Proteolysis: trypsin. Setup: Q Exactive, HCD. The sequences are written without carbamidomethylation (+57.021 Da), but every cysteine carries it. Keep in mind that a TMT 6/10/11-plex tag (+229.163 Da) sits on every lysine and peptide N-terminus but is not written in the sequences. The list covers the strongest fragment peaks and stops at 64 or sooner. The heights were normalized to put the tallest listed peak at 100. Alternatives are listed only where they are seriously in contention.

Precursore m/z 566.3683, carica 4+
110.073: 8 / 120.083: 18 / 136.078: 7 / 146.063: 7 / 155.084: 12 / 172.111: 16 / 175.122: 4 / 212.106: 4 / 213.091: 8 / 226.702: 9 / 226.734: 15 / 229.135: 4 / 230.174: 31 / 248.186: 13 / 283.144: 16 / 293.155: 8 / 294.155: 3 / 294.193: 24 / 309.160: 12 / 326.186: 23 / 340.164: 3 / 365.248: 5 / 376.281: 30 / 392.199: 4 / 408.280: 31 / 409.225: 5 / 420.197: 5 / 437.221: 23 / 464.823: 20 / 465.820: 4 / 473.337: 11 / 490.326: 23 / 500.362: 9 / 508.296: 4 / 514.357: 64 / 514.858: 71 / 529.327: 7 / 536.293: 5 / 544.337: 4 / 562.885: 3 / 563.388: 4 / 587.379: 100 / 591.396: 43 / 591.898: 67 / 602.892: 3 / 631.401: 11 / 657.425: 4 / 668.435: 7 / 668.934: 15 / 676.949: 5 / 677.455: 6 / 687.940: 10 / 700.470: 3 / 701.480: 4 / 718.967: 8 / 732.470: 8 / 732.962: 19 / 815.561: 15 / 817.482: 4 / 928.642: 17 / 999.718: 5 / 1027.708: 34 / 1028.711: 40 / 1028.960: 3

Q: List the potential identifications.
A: KIDIVPGPGQVIPNK (99%)

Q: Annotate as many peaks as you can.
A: y1 = 376.281, y2 = 490.326, y3 = 587.379, y3 2+ = 294.193, y4 = 700.470, b3 2+ = 408.280, b4 = 928.642, b4 2+ = 464.823, b5 = 1027.708, b5 2+ = 514.357, b6 2+ = 562.885, b7 2+ = 591.396, b9 2+ = 668.435, b10 2+ = 732.470, a5 = 999.718, int. PG = 155.084, int. PN = 212.106, int. PGQ = 283.144, int. PGPG = 309.160, int. GPGQ = 340.164, int. PGPGQ = 437.221, int. PGPGQV = 536.293, tag ion = 230.174, b5 2+ isotope = 514.858, b6 2+ isotope = 563.388, b5 isotope = 1028.711

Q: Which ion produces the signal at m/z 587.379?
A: The ion y3 gives the peak at m/z 587.379; it corresponds to the last 3 residues (PNK), charge 1+.

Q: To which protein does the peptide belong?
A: Ras-related protein RABA4a (RABA4A, Q9FJN8), residues 205 to 219 (other genes whose proteins hold it: 1).

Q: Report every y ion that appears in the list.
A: y1, y2, y3 and y4.

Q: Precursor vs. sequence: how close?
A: m/z (calc) = 566.3593; error = +15.9 ppm.